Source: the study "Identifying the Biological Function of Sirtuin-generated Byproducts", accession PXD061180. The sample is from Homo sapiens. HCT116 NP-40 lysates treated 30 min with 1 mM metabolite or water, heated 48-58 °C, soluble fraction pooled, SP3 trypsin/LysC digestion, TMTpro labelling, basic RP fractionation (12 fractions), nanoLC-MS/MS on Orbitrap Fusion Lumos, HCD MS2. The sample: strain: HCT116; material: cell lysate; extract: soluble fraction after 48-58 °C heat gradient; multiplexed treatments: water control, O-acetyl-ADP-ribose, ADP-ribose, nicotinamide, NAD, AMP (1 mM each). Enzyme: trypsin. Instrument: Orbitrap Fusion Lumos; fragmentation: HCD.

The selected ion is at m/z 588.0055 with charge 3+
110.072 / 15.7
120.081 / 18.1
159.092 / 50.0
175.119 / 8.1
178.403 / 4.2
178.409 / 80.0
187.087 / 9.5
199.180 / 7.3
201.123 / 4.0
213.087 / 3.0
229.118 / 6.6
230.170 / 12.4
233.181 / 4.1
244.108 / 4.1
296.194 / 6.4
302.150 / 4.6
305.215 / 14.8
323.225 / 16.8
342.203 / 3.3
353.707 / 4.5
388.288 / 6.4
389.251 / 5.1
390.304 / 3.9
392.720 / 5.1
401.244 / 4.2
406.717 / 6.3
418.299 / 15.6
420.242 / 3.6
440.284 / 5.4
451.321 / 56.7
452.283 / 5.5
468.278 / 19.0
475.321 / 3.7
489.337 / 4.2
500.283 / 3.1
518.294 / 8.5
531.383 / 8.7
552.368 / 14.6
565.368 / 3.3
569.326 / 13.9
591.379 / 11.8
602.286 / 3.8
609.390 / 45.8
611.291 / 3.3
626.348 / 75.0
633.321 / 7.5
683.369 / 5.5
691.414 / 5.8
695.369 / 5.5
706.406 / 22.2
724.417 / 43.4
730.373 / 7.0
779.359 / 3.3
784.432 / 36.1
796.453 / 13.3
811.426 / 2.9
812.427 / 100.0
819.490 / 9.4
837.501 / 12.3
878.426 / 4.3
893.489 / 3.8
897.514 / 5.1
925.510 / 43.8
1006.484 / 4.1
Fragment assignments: y1 +K[TMTpro] at 451.321, y2 +T at 552.368, y3 +G at 609.390, y4 +D at 724.417, y5 +L at 837.501, b1 +[TMTpro]-Y at 468.278, b2 +T at 569.326, b3 +G at 626.348, b4 +W at 812.427, b5 +L at 925.510, y3-H2O at 591.379, y3-H2O 2+ at 296.194, y4-H2O at 706.406, y4-H2O 2+ at 353.707, y5-H2O at 819.490, a1 at 440.284, a4 at 784.432, a5 at 897.514, LD-CO internal at 201.123, LD internal at 229.118, GW internal at 244.108, LLD internal at 342.203, W immonium at 159.092, intact tag at 305.215
Putative peptide: [TMTpro]-YTGWLLDGTK[TMTpro]
Reliability: firm, 99%
Chemical formula: C70[13C]14H130N14[15N]4O22 | Calculated monoisotopic mass: 1760.9958 Da | From protein: Peptidyl-prolyl cis-trans isomerase FKBP4 (FKBP4, Q02790) | Observed mass: 1760.995 Da | Peptide ends: one end was not made by the enzyme | Residues the ladder does not order: none